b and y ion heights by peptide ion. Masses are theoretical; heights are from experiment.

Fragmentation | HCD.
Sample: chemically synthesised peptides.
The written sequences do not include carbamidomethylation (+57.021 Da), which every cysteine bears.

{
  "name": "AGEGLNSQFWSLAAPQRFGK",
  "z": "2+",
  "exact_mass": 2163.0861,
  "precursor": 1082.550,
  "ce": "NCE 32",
  "mz_values": [147.113, 315.130, 351.203, 507.304, 542.257, 629.289, 732.415, 803.452, 874.489, 904.416, 987.573, 1074.605, 1260.685, 1407.753, 1622.844],
  "intensity_values": [62, 103, 64, 62, 72, 75, 999, 476, 427, 107, 107, 576, 314, 106, 84],
  "annotation": ["y1", "b4", "y3", "y4", "b6", "b7", "y6", "y7", "y8", "b9", "y9", "y10", "y11", "y12", "y14"]
}

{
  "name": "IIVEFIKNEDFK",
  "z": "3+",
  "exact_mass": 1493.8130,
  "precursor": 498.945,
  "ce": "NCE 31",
  "mz_values": [147.113, 227.175, 294.181, 409.208, 447.240, 455.286, 520.774, 585.295, 634.830, 652.294, 691.372, 780.389, 893.473, 1040.541, 1169.584],
  "intensity_values": [381, 264, 515, 29, 21, 20, 232, 196, 999, 127, 497, 232, 107, 150, 85],
  "annotation": ["y1", "b2", "y2", "y3", "y7(2+)", "b4", "y8(2+)", "y9(2+)", "y10(2+)", "y5", "y11(2+)", "y6", "y7", "y8", "y9"]
}

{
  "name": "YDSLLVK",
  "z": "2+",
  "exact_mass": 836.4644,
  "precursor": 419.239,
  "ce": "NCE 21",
  "mz_values": [147.113, 246.181, 279.098, 359.265, 366.130, 472.349, 479.214, 559.381, 592.298, 674.408, 691.366],
  "intensity_values": [183, 98, 492, 87, 45, 68, 19, 999, 35, 961, 34],
  "annotation": ["y1", "y2", "b2", "y3", "b3", "y4", "b4", "y5", "b5", "y6", "b6"]
}

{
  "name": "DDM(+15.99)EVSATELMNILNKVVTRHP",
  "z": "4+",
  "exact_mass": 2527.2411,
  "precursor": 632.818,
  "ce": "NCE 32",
  "mz_values": [116.071, 231.061, 253.130, 378.097, 507.139, 510.278, 512.301, 532.322, 588.864, 606.208, 609.347, 645.886, 708.415, 711.406, 767.948, 832.469, 882.993, 918.512, 950.553, 962.028],
  "intensity_values": [454, 195, 103, 211, 246, 191, 77, 244, 208, 137, 326, 682, 142, 999, 688, 442, 338, 140, 165, 258],
  "annotation": ["y1", "b2", "y2", "b3", "b4", "y4", "y13(3+)", "y9(2+)", "y10(2+)", "b5", "y5", "y11(2+)", "y6", "y12(2+)", "y13(2+)", "y14(2+)", "y15(2+)", "y16(2+)", "y8", "y17(2+)"]
}

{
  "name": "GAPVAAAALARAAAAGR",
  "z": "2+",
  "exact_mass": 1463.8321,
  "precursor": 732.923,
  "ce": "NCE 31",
  "mz_values": [129.066, 175.119, 226.119, 232.140, 325.187, 374.215, 396.224, 445.252, 467.261, 516.289, 538.298, 609.336, 668.894, 743.427, 1069.623, 1091.632, 1162.669, 1290.728],
  "intensity_values": [95, 696, 548, 101, 174, 131, 486, 352, 310, 315, 345, 190, 999, 121, 150, 152, 567, 554],
  "annotation": ["b2", "y1", "b3", "y2", "b4", "y4", "b5", "y5", "b6", "y6", "b7", "b8", "y15(2+)", "y8", "y12", "b13", "b14", "b16"]
}

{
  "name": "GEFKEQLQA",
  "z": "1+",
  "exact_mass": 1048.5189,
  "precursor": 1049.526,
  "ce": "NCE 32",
  "mz_values": [187.071, 218.114, 334.140, 462.235, 591.277, 716.394, 719.336, 832.420, 863.462, 960.479],
  "intensity_values": [196, 121, 253, 292, 999, 176, 730, 621, 123, 141],
  "annotation": ["b2", "y2", "b3", "b4", "b5", "y6", "b6", "b7", "y7", "b8"]
}